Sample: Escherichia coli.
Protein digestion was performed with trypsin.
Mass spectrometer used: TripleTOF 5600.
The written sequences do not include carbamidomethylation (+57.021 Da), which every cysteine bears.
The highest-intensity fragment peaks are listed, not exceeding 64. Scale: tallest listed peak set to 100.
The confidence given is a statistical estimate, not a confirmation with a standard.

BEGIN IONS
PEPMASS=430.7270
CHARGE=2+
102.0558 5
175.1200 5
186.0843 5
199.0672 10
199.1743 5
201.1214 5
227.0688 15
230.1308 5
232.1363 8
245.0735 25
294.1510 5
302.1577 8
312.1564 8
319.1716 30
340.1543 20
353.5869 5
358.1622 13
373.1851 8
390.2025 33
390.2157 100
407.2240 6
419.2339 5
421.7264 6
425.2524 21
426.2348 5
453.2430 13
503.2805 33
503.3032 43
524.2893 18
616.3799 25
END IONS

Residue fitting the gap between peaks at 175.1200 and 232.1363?
It works out to 57.0163, which fits glycine (G) (residue mass 57.0215).

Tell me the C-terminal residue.
Residue: arginine (R).

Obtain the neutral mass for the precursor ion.
From (m/z − 1.00728) × 2 we get 859.439 Da.

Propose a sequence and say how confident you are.
EDLLASGR, probability 99%

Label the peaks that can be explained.
mz,ion
175.1200,y(1)
232.1363,y(2)
319.1716,y(3)
390.2157,y(4)
503.3032,y(5)
616.3799,y(6)
245.0735,b(2)
358.1622,b(3)
373.1851,y(4)-17
227.0688,b(2)-18
340.1543,b(3)-18
453.2430,b(4)-18
102.0558,a(1)
421.7264,prec-18^2

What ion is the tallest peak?
mz=390.2157; ion=y(4); description=the last 4 residues (ASGR), charge 1+

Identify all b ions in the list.
b2 and b3.

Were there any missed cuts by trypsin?
Missed sites: 0.

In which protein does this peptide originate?
3-hydroxydecanoyl-[acyl-carrier-protein] dehydratase (fabA, P0A6Q4), residues 11 to 18.